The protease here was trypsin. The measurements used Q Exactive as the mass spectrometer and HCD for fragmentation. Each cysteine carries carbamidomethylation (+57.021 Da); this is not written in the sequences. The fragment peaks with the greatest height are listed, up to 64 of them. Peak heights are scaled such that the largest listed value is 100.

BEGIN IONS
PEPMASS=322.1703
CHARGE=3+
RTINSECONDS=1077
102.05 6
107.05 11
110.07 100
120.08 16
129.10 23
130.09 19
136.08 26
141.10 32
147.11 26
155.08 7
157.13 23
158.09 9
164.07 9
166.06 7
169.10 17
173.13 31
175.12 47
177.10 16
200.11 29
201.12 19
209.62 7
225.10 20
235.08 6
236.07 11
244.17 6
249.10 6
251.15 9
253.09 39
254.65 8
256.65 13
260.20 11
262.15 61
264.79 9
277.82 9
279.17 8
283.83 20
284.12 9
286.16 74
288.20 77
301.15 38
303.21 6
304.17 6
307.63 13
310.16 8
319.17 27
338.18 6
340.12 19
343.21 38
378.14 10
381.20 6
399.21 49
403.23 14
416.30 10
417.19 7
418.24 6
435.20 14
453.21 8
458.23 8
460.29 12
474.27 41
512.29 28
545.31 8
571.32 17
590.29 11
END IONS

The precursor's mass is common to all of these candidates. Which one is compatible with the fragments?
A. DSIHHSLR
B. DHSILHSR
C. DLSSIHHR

B, peptide DHSILHSR.

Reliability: 0.99
Annotation: 110.07 -> H immonium, 158.09 -> y1-17, 175.12 -> y1, 200.11 -> y3^2+, 225.10 -> a2, 235.08 -> b2-18, 253.09 -> b2, 256.65 -> y4^2+, 262.15 -> y2, 283.83 -> y7^3+, 338.18 -> internal HSI, 340.12 -> b3, 381.20 -> y3-18, 399.21 -> y3, 435.20 -> b4-18, 453.21 -> b4, 512.29 -> y4